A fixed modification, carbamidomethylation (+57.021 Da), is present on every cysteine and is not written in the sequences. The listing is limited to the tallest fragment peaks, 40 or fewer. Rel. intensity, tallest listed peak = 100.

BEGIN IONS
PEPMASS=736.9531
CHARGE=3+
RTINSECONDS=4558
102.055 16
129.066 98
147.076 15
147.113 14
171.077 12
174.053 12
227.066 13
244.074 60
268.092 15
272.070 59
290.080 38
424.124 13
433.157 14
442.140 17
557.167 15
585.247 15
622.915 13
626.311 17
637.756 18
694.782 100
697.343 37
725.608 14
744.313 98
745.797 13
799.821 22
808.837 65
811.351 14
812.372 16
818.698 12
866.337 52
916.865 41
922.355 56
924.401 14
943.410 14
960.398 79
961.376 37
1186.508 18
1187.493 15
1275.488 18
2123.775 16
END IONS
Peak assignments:
102.055	a1
147.113	y1
272.070	b2-H2O
290.080	b2
433.157	internal-STDE
585.247	y9-H2O++
626.311	y4
637.756	y10++
694.782	y11++
697.343	y5
744.313	y12++
799.821	y13-H2O++
808.837	y13++
812.372	y6
866.337	y14++
916.865	y15++
943.410	y7
960.398	y16++
1187.493	y9
Proposed sequence: ECSTDEVNSEDMDAYCRK
Match confidence: 0.99
Could also be: nothing close
Modifications: only the fixed ones | Formula: C85H133N25O38S3 | Calculated monoisotopic mass: 2207.8405 Da | Measured neutral mass: 2207.837 Da | Order not shown by the fragments: E1-C2, E10-D11, Y15-R17

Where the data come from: The sample was obtained from Homo sapiens. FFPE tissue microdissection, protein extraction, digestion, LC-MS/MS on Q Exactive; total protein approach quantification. Sample details: material: colorectal tissue, microdissected cells (FFPE); clinical group: normal mucosa. The method of fragmentation was HCD.